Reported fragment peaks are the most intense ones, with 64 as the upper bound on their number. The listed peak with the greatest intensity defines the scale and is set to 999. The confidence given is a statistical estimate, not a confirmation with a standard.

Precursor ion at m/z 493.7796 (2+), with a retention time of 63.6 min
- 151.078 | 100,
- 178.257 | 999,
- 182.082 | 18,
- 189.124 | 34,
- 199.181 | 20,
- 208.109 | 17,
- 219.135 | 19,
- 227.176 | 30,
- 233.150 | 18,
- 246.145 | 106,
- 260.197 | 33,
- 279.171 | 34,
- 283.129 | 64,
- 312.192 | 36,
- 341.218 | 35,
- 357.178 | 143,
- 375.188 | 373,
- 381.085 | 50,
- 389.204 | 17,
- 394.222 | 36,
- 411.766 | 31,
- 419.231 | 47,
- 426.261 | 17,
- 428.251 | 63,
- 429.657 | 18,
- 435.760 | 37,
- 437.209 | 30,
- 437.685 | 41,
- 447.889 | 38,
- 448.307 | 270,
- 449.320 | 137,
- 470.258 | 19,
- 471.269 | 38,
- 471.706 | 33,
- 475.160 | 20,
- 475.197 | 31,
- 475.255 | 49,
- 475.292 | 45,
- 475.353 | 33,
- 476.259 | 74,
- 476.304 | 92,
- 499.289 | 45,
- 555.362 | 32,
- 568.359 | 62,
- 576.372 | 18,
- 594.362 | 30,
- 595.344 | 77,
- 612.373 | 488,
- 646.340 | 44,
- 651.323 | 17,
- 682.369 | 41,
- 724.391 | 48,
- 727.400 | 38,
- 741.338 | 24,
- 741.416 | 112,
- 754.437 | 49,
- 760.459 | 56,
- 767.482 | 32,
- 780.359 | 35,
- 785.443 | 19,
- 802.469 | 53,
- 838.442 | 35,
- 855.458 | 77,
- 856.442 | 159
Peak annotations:
612.373  b6+
375.188  y3+
856.442  y8-NH3+
357.178  y3-H2O+
741.416  b7+
246.145  y2+
595.344  b6-NH3+
855.458  b8+
428.251  b4+
724.391  b7-NH3+
499.289  b5+
646.340  y6+
341.218  b3+
227.176  b2+
594.362  b6-H2O+
199.181  a2+
470.258  y4-H2O+
ID: ILNSAIENL, probability 0.99
Theoretical neutral mass: 985.5444 Da; Precursor error: +0.2 ppm; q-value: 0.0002; From protein: Amyloid beta precursor protein binding family B member 2 (APBB2, Q92870); Protein's organism: Homo sapiens; Observed mass: 985.545 Da; Order not fixed by the main ion series: none

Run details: Organism: Homo sapiens. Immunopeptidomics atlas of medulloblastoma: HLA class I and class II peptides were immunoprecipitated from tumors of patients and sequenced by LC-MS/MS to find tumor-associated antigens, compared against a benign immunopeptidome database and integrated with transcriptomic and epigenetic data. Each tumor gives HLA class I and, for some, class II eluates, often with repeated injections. Measurement was carried out with no protease digestion. For these measurements the instrument was Orbitrap Fusion Lumos and fragmentation was done by CID.